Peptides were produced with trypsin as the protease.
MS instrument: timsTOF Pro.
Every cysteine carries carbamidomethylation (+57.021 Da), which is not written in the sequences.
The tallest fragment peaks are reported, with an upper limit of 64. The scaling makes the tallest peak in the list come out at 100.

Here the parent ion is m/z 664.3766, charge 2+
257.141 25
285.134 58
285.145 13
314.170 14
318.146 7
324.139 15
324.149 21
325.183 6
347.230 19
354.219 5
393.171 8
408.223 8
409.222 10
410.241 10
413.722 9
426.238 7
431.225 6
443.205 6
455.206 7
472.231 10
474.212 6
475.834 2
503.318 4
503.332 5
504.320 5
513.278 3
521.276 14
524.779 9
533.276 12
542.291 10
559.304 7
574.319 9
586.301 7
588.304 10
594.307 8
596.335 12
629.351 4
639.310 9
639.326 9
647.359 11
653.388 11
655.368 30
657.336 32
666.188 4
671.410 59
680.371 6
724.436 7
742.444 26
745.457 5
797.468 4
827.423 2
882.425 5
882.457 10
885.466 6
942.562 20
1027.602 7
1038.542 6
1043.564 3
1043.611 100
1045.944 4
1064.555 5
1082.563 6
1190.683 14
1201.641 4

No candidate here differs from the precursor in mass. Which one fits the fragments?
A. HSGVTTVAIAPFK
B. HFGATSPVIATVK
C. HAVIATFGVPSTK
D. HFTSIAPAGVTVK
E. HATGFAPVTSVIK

The answer is D. Matched b and y fragment ions: 2 for A, 5 for B, 1 for C, 12 for D and 2 for E.

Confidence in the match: firm
Peaks accounted for:
  257.141 a2
  285.134 b2
  347.230 y3
  426.238 int PAGVT
  455.206 b4-H2O
  503.318 y5
  586.301 b5
  639.326 b6-H2O
  655.368 precursor-H2O++
  657.336 b6
  671.410 y7
  724.436 y8-H2O
  742.444 y8
  882.457 b9
  942.562 y10
  1043.611 y11
  1064.555 b11-H2O
  1082.563 b11
  1190.683 y12